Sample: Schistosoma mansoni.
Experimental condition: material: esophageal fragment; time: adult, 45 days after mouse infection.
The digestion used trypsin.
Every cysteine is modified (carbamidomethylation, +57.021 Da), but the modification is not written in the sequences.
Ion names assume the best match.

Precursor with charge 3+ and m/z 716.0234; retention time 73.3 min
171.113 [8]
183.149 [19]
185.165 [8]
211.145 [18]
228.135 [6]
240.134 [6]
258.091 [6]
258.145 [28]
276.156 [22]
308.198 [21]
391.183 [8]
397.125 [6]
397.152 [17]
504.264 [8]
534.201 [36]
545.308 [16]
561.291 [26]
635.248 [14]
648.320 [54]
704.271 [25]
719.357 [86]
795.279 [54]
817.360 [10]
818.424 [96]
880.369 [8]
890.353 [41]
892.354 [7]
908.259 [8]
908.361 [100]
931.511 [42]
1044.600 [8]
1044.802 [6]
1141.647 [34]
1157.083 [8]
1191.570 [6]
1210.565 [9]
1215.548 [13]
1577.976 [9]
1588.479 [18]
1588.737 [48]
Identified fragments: 171.11 [a2] | 183.15 [internal-LP-CO] | 211.15 [internal-LP] | 258.09 [internal-PC] | 258.15 [y2-H2O] | 276.16 [y2] | 308.20 [internal-LPP] | 391.18 [y3] | 504.26 [y4] | 534.20 [internal-PCFE] | 561.29 [y5] | 635.25 [b5] | 648.32 [y6] | 719.36 [y7] | 795.28 [b6] | 818.42 [y8] | 880.37 [a7] | 890.35 [b7-H2O] | 908.36 [b7] | 931.51 [y9] | 1044.60 [y10] | 1141.65 [y11] | 1215.55 [b10]
Candidates, best first: {"TPCFECLPPLIVASGLDEK": "99%"}
Explained intensity: 78%
Bond coverage: 13 of 18
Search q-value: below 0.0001
Protein match: Ubiquitin-like modifier-activating enzyme 5 (G4VPP3)
Residues: 228-246
Organism: Schistosoma mansoni
Observed mass: 2145.048 Da
Order not fixed by the main ion series: T1-E5, E18-K19